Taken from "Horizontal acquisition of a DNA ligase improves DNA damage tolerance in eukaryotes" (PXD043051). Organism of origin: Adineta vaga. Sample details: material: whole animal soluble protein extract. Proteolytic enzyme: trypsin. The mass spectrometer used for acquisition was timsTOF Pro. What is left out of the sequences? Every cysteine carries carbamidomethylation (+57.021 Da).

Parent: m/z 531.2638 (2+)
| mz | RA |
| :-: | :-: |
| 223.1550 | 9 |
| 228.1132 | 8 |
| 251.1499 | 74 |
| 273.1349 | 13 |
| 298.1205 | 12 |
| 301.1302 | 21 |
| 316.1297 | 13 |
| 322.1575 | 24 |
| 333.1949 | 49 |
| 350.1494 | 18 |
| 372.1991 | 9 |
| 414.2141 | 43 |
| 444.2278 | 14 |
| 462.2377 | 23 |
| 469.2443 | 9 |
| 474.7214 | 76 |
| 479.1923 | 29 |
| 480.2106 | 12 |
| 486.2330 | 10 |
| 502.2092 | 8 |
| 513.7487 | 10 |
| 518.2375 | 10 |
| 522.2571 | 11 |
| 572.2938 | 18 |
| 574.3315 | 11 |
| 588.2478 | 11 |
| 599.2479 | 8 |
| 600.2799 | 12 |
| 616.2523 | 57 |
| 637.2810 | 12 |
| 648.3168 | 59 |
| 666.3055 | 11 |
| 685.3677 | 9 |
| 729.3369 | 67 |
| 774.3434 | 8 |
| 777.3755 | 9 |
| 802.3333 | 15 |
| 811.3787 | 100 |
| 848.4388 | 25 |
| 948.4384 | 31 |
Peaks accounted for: [(333.1949, "y2 +WK"), (462.2377, "y3 +E"), (648.3168, "y4 +W"), (811.3787, "y5 +Y"), (948.4384, "y6 +H"), (474.7214, "y6++"), (251.1499, "b2 +LH"), (414.2141, "b3 +Y"), (729.3369, "b5 +WE"), (444.2278, "y3-H2O"), (223.1550, "a2"), (522.2571, "prec-H2O++"), (273.1349, "HY-CO internal"), (298.1205, "WE-H2O internal"), (301.1302, "HY internal"), (316.1297, "WE internal"), (322.1575, "YW-CO internal"), (350.1494, "YW internal"), (479.1923, "YWE internal"), (502.2092, "WEW internal"), (616.2523, "HYWE internal")]
ID: LHYWEWK
Estimated confidence: very high
Alternatives: -
Elemental formula: C54H68N12O11
Mass error: -0.0 ppm
Matched intensity: 78%
Cleavages seen: 5 of 6
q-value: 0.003
Order not fixed by the main ion series: W6-K7